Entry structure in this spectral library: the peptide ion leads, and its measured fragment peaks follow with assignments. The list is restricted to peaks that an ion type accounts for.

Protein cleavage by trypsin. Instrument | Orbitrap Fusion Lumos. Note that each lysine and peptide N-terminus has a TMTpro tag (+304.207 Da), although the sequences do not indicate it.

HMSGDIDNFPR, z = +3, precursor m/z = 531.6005
255.1443 237 y2-NH3
272.1693 132 y2
305.2140 697 cleaved tag
330.6774 457 b3 2+
414.2771 287 a1
416.7014 415 b5 2+
442.2730 999 b1
533.2807 525 y4
648.3094 387 y5
761.3953 263 y6
933.4465 304 y8
1020.4745 376 y9
Assignment confidence: 98%